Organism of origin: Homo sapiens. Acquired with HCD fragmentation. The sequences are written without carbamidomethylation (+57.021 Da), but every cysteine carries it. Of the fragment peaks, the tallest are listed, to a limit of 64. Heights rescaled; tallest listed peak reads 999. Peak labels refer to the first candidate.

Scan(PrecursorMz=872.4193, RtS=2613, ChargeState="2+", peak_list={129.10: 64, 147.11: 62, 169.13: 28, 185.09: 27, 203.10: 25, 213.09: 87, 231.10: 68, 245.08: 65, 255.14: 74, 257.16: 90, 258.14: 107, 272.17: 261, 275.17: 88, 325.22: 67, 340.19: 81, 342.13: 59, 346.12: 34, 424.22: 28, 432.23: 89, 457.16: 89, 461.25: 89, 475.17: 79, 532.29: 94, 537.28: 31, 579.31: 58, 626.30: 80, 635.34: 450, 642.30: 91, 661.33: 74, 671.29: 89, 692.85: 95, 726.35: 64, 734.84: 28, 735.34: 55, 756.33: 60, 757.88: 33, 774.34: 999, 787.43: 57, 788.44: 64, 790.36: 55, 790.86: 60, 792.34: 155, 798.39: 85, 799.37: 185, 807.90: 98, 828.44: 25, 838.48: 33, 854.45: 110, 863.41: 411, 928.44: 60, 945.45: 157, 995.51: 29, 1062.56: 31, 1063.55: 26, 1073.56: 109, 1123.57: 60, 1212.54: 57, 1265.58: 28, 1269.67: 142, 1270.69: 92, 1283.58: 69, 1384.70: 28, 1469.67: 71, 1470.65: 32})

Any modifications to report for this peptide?
No, none to report.

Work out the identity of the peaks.
147.11 → y1
275.17 → y2
461.25 → y3
532.29 → y4
661.33 → y5
798.39 → y6
945.45 → y7
1073.56 → y8
537.28 → y8^2
1269.67 → y10
635.34 → y10^2
1384.70 → y11
692.85 → y11^2
807.90 → y13^2
231.10 → b2
475.17 → b4
671.29 → b6
1212.54 → b10
1283.58 → b11
642.30 → b11^2
1469.67 → b12
735.34 → b12^2
799.37 → b13^2
129.10 → y1-H2O
257.16 → y2-H2O
258.14 → y2-NH3
213.09 → b2-H2O
342.13 → b3-H2O
457.16 → b4-H2O
928.44 → b8-H2O
1265.58 → b11-H2O
790.36 → b13-H2O^2
790.86 → b13-NH3^2
203.10 → a2
863.41 → parent-H2O^2
245.08 → internal ED
325.22 → internal PVK
346.12 → internal TED

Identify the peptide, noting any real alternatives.
1) ETEDPVKFHEAWQK (99%)

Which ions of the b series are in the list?
b2, b4, b6, b10, b11, b12 and b13.